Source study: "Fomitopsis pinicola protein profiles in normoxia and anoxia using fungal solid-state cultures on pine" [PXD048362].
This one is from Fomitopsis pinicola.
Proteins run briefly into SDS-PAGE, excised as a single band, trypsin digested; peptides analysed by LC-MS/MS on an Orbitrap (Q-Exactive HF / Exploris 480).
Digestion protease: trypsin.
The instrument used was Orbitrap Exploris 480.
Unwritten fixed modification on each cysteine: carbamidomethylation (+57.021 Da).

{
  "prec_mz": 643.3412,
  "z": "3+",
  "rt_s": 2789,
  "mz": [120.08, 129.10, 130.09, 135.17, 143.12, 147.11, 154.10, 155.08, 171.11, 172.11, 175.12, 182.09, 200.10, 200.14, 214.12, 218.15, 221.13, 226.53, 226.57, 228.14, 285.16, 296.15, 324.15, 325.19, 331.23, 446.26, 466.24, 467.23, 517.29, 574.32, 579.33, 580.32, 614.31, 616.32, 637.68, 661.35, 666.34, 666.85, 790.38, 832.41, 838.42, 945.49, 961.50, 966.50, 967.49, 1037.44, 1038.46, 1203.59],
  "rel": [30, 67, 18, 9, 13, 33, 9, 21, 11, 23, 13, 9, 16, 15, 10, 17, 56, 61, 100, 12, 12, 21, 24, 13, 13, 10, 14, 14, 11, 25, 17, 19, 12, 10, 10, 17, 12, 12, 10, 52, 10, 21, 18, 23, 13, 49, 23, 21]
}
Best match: QAAVNIKEELGNSGADLAK [secure]
Elemental formula: C81H138N24O30
Calculated monoisotopic mass: 1927.0011 Da
Bonds covered: 12 of 18
Neutral mass: 1927.002 Da
Order not shown by the fragments: Q1-A2, A3-I6, G11-N12
Matched peaks: 147.11: y1, 218.15: y2, 331.23: y3, 446.26: y4, 517.29: y5, 574.32: y6, 661.35: y7, 832.41: y9, 945.49: y10, 1203.59: y12, 666.34: y13^2, 200.10: b2, 129.10: y1-18, 130.09: y1-17, 200.14: y2-18, 182.09: b2-18, 466.24: b5-18, 467.23: b5-17, 579.33: b6-18, 580.32: b6-17, 966.50: b9-17, 790.38: b16-18^2, 172.11: a2, 637.68: p-17^3, 285.16: int AVN, 666.85: y13^2 iso1